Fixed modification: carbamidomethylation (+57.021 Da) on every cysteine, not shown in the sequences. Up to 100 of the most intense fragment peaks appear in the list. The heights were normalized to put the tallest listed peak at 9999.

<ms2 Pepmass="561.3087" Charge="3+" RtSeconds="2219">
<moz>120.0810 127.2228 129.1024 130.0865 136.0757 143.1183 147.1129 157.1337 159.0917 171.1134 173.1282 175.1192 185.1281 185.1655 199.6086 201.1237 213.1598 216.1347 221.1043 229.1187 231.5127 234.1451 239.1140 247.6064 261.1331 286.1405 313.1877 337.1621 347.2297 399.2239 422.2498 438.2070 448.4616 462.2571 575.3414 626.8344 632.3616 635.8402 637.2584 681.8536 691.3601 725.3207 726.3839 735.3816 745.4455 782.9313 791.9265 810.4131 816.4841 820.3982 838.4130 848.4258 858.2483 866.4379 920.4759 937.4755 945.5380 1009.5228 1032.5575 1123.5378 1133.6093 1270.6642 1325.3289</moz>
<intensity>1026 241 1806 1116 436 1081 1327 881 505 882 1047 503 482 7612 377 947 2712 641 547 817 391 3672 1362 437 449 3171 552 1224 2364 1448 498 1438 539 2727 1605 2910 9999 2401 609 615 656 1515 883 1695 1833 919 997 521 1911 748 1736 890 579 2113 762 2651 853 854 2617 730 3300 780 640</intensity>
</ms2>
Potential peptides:
#1 VLAQHTSEAIGIDLSK	firm
Theoretical neutral mass: 1680.9046 Da; Observed mass: 1680.904 Da
Peaks accounted for: y1-H2O 129.1024; y1-NH3 130.0865; internal IG-CO 143.1183; y1 147.1129; internal LA-CO 157.1337; internal IG 171.1134; internal LS-CO 173.1282; internal LA 185.1281; a2 185.1655; internal LS 201.1237; b2 213.1598; y2-H2O 216.1347; internal HT-H2O 221.1043; internal ID 229.1187; y2 234.1451; internal HT 239.1140; internal GID 286.1405; internal LAQ 313.1877; internal AQH 337.1621; y3 347.2297; internal IGID 399.2239; internal AQHT 438.2070; y4 462.2571; y5 575.3414; y12-H2O^2+ 626.8344; y6 632.3616; y12^2+ 635.8402; y14-H2O^2+ 726.3839; y14^2+ 735.3816; y7 745.4455; y15^2+ 791.9265; y8 816.4841; b8-H2O 848.4258; b8 866.4379; b9 937.4755; y10 1032.5575; y11 1133.6093; y12 1270.6642

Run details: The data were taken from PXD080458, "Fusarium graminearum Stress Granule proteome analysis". The sample comes from Fusarium graminearum. The sample: extract: stress granule-enriched fraction. Peptides were produced with trypsin as the protease. Measurements were performed with Q Exactive as the instrument.